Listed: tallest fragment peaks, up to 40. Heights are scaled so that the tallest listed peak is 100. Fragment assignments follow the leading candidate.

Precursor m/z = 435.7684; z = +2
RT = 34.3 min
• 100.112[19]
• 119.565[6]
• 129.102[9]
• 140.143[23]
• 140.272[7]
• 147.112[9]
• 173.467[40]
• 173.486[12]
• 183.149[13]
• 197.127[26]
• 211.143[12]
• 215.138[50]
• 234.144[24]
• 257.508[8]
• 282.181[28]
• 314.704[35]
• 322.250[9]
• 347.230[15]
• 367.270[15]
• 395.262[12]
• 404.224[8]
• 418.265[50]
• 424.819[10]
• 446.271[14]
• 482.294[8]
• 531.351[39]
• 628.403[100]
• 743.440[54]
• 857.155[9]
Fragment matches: 147.112: y1, 234.144: y2, 347.230: y3, 418.265: y4, 531.351: y5, 628.403: y6, 314.704: y6++, 129.102: y1-H2O, 215.138: a2, 183.149: internal LP-CO, 211.143: internal LP, 282.181: internal PLA, 395.262: internal LPLA, 482.294: internal PLAIS
Peptide call: ELPLAISK
ID confidence: 0.99
Also possible: -
Mods: none
Molecular formula: C40H71N9O12
Mass error: +0.0 ppm
Share of listed intensity explained: 61%
Protein: Alanine--tRNA ligase (ala1, B6JYX5)
Protein's organism: Schizosaccharomyces japonicus
Order taken from the database: E1-L2

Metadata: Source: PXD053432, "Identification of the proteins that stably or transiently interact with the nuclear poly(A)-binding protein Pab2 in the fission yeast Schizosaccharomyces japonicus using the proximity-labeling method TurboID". organism=Schizosaccharomyces japonicus. Cells lysed in RIPA buffer; biotinylated proteins captured on streptavidin beads, trypsin-digested, desalted on SOLAµ plates; label-free nanoLC-MS/MS (Easy-nLC 1200, 60-min C18 gradient) on Orbitrap Fusion; MaxQuant search. Sample details: material: vegetative cells; genotype: Pab2-TurboID fusion; treatment: bait: Pab2-TurboID proximity labeling; extract: streptavidin enrichment of biotinylated proteins. Proteolysis was carried out with trypsin. Tandem mass spectra were obtained on Orbitrap Fusion by means of HCD fragmentation.